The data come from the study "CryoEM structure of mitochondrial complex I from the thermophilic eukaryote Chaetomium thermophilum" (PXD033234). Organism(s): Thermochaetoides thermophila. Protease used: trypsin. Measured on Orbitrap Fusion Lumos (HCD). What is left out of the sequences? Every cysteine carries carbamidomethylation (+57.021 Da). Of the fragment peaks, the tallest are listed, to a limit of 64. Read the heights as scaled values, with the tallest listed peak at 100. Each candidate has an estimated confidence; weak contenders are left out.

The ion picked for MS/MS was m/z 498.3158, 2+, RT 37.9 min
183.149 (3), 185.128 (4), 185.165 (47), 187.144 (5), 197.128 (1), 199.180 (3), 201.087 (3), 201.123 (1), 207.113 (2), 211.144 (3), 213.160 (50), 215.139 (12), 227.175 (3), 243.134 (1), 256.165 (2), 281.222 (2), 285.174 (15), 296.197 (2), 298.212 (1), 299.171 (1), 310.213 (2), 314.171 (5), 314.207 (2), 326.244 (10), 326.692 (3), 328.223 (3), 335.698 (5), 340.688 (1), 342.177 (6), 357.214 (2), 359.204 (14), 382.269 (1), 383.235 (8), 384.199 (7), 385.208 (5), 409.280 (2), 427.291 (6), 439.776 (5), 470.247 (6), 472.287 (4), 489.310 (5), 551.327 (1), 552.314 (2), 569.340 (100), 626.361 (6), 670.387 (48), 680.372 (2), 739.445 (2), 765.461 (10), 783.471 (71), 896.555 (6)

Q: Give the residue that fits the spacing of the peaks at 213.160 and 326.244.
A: Subtraction gives 113.084, which matches the residue mass of leucine or isoleucine (L/I) (113.084).

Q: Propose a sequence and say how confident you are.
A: VLLTPLPSR, 0.99

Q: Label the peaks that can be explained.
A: {"int. PL-28": 183.149, "a(2)": 185.165, "int. LT-28": 187.144, "int. LT-18": 197.128, "int. LL-28": 199.180, "int. PL": 211.144, "b(2)": 213.160, "int. LT": 215.139, "int. LL": 227.175, "y(5)^2": 285.174, "int. LLT-18": 310.213, "b(3)": 326.244, "y(6)-18^2": 326.692, "int. LLT": 328.223, "y(6)^2": 335.698, "y(3)-17": 342.177, "y(3)": 359.204, "y(7)-18^2": 383.235, "b(4)-18": 409.280, "b(4)": 427.291, "y(8)-18^2": 439.776, "y(4)": 472.287, "parent-18^2": 489.310, "y(5)-18": 551.327, "y(5)-17": 552.314, "y(5)": 569.340, "y(6)": 670.387, "y(7)-18": 765.461, "y(7)": 783.471, "y(8)": 896.555}